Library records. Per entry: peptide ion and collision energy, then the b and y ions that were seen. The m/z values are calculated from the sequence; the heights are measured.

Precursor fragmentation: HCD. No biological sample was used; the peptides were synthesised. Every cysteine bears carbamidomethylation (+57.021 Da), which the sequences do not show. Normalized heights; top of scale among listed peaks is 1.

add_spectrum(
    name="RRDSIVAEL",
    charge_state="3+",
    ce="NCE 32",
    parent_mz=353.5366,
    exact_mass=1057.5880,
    peak_mz=[132.102,157.108,214.622,258.138,314.680,364.214,399.733,464.254,628.353,727.421],
    int=[0.88,0.08,0.48,0.73,0.70,1.00,0.68,0.24,0.13,0.11],
    ion=["y1","b2++","b3++","b4++","b5++","b6++","b7++","b8++","b5","b6"]
)

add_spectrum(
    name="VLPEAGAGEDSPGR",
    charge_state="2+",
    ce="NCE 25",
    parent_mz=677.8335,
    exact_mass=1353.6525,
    peak_mz=[175.119,213.160,310.213,329.193,416.225,439.255,458.710,510.292,523.231,531.252,567.314,571.757,628.299,638.351,660.295,717.316,788.353,845.375,916.412,939.442,1026.474,1045.454,1142.507],
    int=[0.01,0.03,0.01,0.01,0.02,0.01,0.01,0.01,0.01,0.01,0.01,1.00,0.03,0.01,0.01,0.04,0.01,0.05,0.05,0.01,0.01,0.01,0.09],
    ion=["y1","b2","b3","y3","y4","b4","y10++","b5","y11++","y5","b6","y12++","y13++","b7","y6","y7","y8","y9","y10","b10","b11","y11","y12"]
)

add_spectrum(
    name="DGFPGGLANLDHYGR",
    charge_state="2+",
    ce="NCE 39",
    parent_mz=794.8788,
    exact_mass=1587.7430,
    peak_mz=[173.056,175.119,232.140,320.124,395.204,473.230,532.263,586.794,635.320,647.290,760.374,874.417,945.454,1058.538,1115.559,1172.581,1269.633],
    int=[0.04,0.15,0.19,0.05,0.19,0.05,1.00,0.05,0.11,0.22,0.20,0.31,0.45,0.09,0.13,0.35,0.30],
    ion=["b2","y1","y2","b3","y3","y8++","y4","y11++","y12++","y5","y6","y7","y8","y9","y10","y11","y12"]
)

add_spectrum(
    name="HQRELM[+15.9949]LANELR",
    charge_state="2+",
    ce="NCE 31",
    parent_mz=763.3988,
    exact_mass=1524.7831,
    peak_mz=[175.119,266.125,288.203,417.246,422.226,498.258,531.289,551.268,555.280,602.326,619.801,630.840,664.353,676.343,694.869,715.410,1104.572,1238.595,1260.673,1351.679],
    int=[0.53,0.16,1.00,0.03,0.08,0.03,0.04,0.12,0.05,0.06,0.19,0.05,0.06,0.08,0.05,0.08,0.08,0.31,0.03,0.07],
    ion=["y1","b2","y2","y3","b3","b8++","y4","b4","b9++","y5","b10++","y10++","b5","b11++","y11++","y6","y9","b10","y10","b11"]
)

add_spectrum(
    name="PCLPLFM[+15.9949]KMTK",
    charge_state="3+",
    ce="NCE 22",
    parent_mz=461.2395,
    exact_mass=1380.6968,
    peak_mz=[147.113,248.160,254.152,258.091,327.669,371.175,379.201,401.204,457.746,468.228,502.259,506.272,507.296,562.814,567.779,581.312,618.303,642.829,654.331,728.380,801.400,875.415,914.484,1011.537],
    int=[0.20,0.11,0.03,0.43,0.13,0.53,0.19,0.31,0.04,0.49,0.03,0.68,0.30,0.83,0.09,0.74,0.22,1.00,0.41,0.20,0.30,0.05,0.04,0.12],
    ion=["y1","y2","y4++","b2","y5++","b3","y3","y6++","y7++","b4","b8++","y8++","y4","y9++","b9++","b5","b10++","y10++","y5","b6","y6","b7","y7","y8"]
)

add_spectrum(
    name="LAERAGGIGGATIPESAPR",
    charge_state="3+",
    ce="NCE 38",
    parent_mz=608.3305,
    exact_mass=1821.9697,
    peak_mz=[175.119,185.128,272.172,328.672,343.209,385.214,430.241,435.738,441.743,477.262,527.786,559.283,655.352,656.336,768.436,769.420,825.458,855.450,870.468,882.479,953.516,1054.564,1055.548,1167.648],
    int=[0.14,0.04,0.04,0.25,0.02,0.01,0.23,0.01,0.04,0.02,0.03,0.12,0.05,1.00,0.07,0.11,0.06,0.02,0.05,0.09,0.07,0.12,0.08,0.02],
    ion=["y1","b2","y2","y6++","y3","y7++","y4","y8++","b10++","b11++","b12++","y5","b7","y6","b8","y7","b9","y18++","y8","b10","b11","b12","y11","b13"]
)

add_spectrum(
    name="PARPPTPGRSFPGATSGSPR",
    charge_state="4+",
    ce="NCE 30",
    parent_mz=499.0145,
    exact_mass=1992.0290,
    peak_mz=[169.097,175.119,252.132,260.156,272.172,302.656,310.679,325.198,359.204,359.206,416.225,440.239,463.918,497.600,503.257,582.817,604.305,632.666,638.823,659.854,675.342,687.350,695.373,745.897],
    int=[0.07,0.11,0.09,0.04,0.09,0.08,0.33,0.07,0.14,0.14,0.68,0.25,0.21,0.11,1.00,0.27,0.29,0.43,0.14,0.91,0.07,0.53,0.92,0.11],
    ion=["b2","y1","y5++","b5++","y2","y6++","b6++","b3","y3","b7++","y4","b13+++","b14+++","b15+++","y5","b11++","y6","y19+++","y13++","b13++","y7","y14++","b14++","b15++"]
)

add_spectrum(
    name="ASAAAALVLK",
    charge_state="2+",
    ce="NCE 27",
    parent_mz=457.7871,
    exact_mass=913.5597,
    peak_mz=[147.113,159.076,230.114,260.197,301.151,343.234,359.265,372.188,378.753,422.269,472.349,543.386,614.424,685.461,756.498,843.530],
    int=[0.21,0.34,0.17,0.12,0.11,0.03,0.07,0.04,0.07,0.08,0.08,0.29,0.77,1.00,0.68,0.16],
    ion=["y1","b2","b3","y2","b4","y7++","y3","b5","y8++","y9++","y4","y5","y6","y7","y8","y9"]
)

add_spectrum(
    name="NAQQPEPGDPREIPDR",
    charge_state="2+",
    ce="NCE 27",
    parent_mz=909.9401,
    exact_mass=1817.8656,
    peak_mz=[175.119,186.087,314.146,387.199,442.204,500.283,539.257,576.294,629.325,668.300,689.341,753.371,817.400,852.919,882.479,937.401,1151.580,1319.597,1377.676,1432.682,1644.761],
    int=[0.12,0.02,0.07,0.04,0.18,0.05,0.01,0.06,0.01,0.10,0.06,0.02,0.01,0.01,1.00,0.42,0.04,0.02,0.02,0.02,0.07],
    ion=["y1","b2","b3","y3","b4","y4","b5","y10++","y5","b6","y12++","y13++","y14++","y15++","y7","b9","y10","b12","y12","b13","b15"]
)

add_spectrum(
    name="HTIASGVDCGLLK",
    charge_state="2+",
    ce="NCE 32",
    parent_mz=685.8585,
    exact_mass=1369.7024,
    peak_mz=[147.113,239.114,260.197,333.682,352.198,373.281,391.196,423.235,430.302,510.263,510.267,567.289,590.333,617.329,666.357,705.360,781.384,804.428,861.450,941.415,948.482,998.436,1019.519,1111.520,1132.603,1224.604,1233.651],
    int=[0.20,1.00,0.24,0.02,0.11,0.04,0.01,0.10,0.11,0.06,0.06,0.04,0.36,0.02,0.08,0.16,0.08,0.03,0.18,0.02,0.31,0.19,0.51,0.17,0.68,0.06,0.40],
    ion=["y1","b2","y2","b7++","b3","y3","b8++","b4","y4","y10++","b5","b6","y5","y12++","b7","y6","b8","y7","y8","b9","y9","b10","y10","b11","y11","b12","y12"]
)

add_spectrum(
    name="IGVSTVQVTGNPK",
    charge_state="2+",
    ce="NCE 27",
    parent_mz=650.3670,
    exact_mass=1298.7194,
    peak_mz=[147.113,171.113,244.166,270.181,358.208,415.230,458.261,515.780,516.278,557.329,565.314,615.346,685.388,743.405,842.473,943.521,1030.553,1186.643],
    int=[0.21,0.31,0.34,0.25,0.09,0.18,0.13,0.09,0.42,0.09,0.13,0.32,0.07,0.86,0.52,0.48,1.00,0.18],
    ion=["y1","b2","y2","b3","y3","y4","b5","y10++","y5","b6","y11++","y6","b7","y7","y8","y9","y10","y12"]
)

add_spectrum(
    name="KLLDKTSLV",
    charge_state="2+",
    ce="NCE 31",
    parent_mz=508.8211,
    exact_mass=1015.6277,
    peak_mz=[118.086,231.170,242.186,318.202,350.224,355.270,393.740,450.282,470.297,547.345,598.392,662.372,699.440,775.456,786.472,888.540,899.556],
    int=[0.22,0.23,0.23,0.03,0.02,0.18,0.06,0.22,0.33,0.25,0.16,0.38,0.09,1.00,0.18,0.50,0.15],
    ion=["y1","y2","b2","y3","b6++","b3","b7++","b8++","b4","y5","b5","y6","b6","y7","b7","y8","b8"]
)

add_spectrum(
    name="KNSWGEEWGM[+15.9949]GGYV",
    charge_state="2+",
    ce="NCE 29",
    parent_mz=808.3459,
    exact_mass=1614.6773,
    peak_mz=[118.086,243.145,281.150,330.177,338.171,395.193,516.257,537.736,542.228,573.278,599.249,639.764,668.275,702.321,785.329,831.363,914.371,1017.442,1074.464,1221.499,1278.521,1335.542],
    int=[0.20,0.23,1.00,0.19,0.07,0.17,0.37,0.10,0.11,0.12,0.51,0.13,0.37,0.49,0.32,0.68,0.09,0.64,0.32,0.28,0.17,0.50],
    ion=["y1","b2","y2","b3","y3","y4","b4","b9++","y5","b5","y6","b11++","b12++","b6","y7","b7","y8","b8","b9","b10","b11","b12"]
)